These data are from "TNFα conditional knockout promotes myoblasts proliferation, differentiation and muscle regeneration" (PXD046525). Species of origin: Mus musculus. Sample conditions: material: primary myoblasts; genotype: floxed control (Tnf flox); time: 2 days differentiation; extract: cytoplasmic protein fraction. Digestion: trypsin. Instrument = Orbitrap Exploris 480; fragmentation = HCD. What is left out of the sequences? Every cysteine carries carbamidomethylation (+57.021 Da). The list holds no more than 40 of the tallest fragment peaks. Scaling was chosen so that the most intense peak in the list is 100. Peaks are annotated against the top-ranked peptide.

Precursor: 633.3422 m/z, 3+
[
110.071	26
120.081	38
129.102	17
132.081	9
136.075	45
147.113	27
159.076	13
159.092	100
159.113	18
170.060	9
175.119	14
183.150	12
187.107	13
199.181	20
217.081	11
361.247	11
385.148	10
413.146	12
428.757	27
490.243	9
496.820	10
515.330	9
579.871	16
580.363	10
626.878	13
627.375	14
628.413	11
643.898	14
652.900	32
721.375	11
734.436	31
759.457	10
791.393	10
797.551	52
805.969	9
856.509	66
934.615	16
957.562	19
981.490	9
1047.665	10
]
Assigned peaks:
147.113  y1 +K
361.247  y3 +TL
797.551  y7
934.615  y8 +H
652.900  y11++ +EQL
734.436  y12++ +Y
129.102  y1-H2O
579.871  y10-NH3++
643.898  y11-H2O++
413.146  b3-H2O
217.081  a2
110.071  Imm-H
136.075  Imm-Y
159.092  Imm-W
Candidates, best first:
1. EDWYEQLHPLILTLK (fairly confident)
Modified residues: none
Formula: C90H136N20O25
Calculated mass: 1896.9985 Da
Matched intensity: 50%
Bond coverage: 6 of 14
From protein: Type II inositol 3,4-bisphosphate 4-phosphatase (Inpp4b, Q6P1Y8)
Species: Mus musculus